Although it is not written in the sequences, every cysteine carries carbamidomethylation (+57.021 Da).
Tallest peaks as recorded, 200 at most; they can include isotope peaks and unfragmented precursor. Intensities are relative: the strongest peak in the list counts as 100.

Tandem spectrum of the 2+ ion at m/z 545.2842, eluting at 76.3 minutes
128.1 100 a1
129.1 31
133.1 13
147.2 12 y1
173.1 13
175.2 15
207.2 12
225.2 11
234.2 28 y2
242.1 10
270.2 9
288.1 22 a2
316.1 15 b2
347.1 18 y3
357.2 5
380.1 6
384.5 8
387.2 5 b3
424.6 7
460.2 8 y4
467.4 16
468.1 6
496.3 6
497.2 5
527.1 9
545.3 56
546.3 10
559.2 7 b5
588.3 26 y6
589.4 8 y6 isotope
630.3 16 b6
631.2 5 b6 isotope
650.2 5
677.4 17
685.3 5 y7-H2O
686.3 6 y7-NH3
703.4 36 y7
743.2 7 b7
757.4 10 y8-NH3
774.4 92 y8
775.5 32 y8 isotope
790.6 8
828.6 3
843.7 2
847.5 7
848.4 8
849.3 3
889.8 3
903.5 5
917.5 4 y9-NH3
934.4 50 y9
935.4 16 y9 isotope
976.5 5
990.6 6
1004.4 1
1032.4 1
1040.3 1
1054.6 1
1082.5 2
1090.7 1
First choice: [Acetyl]-ICADGALLSK (prob. 90%)
Precursor mass error: +0.2 ppm
Backbone bonds with an ion: 9 of 9
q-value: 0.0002
Order not shown by the fragments: none

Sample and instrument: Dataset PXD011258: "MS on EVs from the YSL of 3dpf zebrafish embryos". The material is from Danio rerio. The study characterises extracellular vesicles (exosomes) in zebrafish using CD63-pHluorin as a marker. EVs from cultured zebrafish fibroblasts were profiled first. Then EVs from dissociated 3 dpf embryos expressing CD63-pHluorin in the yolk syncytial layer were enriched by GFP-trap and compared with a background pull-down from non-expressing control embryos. Experimental condition: material: extracellular vesicles. Proteolysis: trypsin. Instrument: LTQ Orbitrap; fragmentation: HCD. Fragment masses are of low resolution, good to about 0.5 m/z.